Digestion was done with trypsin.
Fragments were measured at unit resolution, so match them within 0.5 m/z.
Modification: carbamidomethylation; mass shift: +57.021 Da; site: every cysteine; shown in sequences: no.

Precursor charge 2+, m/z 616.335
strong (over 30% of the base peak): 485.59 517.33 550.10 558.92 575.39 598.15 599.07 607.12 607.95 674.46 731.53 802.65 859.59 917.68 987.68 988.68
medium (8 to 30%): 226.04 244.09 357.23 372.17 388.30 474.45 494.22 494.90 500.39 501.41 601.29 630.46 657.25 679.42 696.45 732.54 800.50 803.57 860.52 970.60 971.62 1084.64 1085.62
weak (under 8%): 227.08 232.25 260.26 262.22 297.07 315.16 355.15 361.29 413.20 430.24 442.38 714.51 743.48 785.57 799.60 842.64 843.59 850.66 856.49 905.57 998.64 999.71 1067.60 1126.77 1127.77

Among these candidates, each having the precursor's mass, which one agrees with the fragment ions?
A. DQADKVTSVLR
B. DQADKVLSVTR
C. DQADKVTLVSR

C.

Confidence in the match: firm
Fragment ions: {"226.04": "b_2-H2O", "244.09": "b_2", "262.22": "y_2", "297.07": "b_3-H2O", "315.16": "b_3", "361.29": "y_3", "413.20": "b_4-NH3", "430.24": "b_4", "474.45": "y_4", "494.90": "y_9^2+", "558.92": "y_10^2+", "575.39": "y_5", "607.12": "precursor-H2O^2+", "657.25": "b_6", "674.46": "y_6", "785.57": "y_7-NH3", "802.65": "y_7", "803.57": "y_7 isotope", "917.68": "y_8", "970.60": "b_9", "988.68": "y_9"}